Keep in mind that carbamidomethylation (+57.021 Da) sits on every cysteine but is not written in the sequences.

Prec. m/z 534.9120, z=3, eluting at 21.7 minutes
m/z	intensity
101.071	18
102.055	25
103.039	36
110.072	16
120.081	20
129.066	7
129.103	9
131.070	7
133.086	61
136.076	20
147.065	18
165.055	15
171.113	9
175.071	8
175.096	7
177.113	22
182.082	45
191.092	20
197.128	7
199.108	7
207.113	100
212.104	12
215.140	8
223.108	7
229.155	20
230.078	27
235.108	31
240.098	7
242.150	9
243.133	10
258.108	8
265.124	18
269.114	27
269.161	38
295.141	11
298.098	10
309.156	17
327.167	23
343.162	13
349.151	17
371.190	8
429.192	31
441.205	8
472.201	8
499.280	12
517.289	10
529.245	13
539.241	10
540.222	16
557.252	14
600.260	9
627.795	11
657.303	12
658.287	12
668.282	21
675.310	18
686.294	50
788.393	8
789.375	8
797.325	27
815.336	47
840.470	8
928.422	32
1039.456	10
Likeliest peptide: SFNPTQLEEQCHI
Probability: 99%
Bonds covered: 8 of 12; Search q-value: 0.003; Protein match: Beta-lactoglobulin (LGB, P02754); Protein positions: 166-178; Species: Bos taurus; Observed mass: 1601.714 Da
Fragment assignments: 101.071 imm Q | 102.055 imm E | 110.072 imm H | 120.081 imm F | 171.113 int. PT-CO | 199.108 int. PT | 207.113 a(2) | 212.104 int. NP | 215.140 int. LE-CO | 235.108 b(2) | 240.098 int. EQ-H2O | 242.150 int. QL | 243.133 int. LE | 258.108 int. EQ | 269.161 y(2) | 298.098 int. CH | 309.156 int. PTQ-H2O | 327.167 int. PTQ | 349.151 b(3) | 371.190 int. QLE | 429.192 y(3) | 539.241 y(4)-H2O | 540.222 y(4)-NH3 | 557.252 y(4) | 627.795 y(10)^2 | 657.303 b(6)-H2O | 658.287 b(6)-NH3 | 668.282 y(5)-H2O | 675.310 b(6) | 686.294 y(5) | 788.393 b(7) | 797.325 y(6)-H2O | 815.336 y(6) | 928.422 y(7) | 1039.456 y(8)-NH3

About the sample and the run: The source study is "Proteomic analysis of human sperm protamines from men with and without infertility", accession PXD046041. The sample was taken from Homo sapiens. Conditions of this sample: material: sperm; extract: acid-extracted protamines, gel bands of protamine 1 and 2. Proteins were digested with chymotrypsin. Spectra from Orbitrap Fusion Lumos.